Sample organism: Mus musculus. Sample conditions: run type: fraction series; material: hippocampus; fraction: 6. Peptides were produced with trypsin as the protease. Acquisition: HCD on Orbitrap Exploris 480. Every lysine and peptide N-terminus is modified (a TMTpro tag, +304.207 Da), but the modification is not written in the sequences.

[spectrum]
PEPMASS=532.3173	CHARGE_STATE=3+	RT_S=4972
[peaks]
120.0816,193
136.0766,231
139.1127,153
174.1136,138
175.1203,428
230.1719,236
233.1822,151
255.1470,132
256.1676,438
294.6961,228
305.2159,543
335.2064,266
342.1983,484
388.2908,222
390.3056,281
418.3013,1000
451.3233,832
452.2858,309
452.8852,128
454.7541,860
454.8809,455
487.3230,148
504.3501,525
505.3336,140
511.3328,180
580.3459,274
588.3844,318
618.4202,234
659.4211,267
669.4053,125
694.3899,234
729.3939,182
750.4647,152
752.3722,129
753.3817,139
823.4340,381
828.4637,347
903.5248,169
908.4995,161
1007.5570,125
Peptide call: FQNELAHK
Match confidence: confident, 99%
Runners-up: none
Mods: only the fixed ones
Cleavages seen: 7 of 7
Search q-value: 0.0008
Taxon: Mus musculus
Order not shown by the fragments: none
Assignments: Imm-F at 120.0816, y2++ at 294.6961, cleaved tag at 305.2159, y1 at 451.3233, b1 at 452.2858, b2 at 580.3459, y2 at 588.3844, y3 at 659.4211, b3 at 694.3899, b4 at 823.4340, b6 at 1007.5570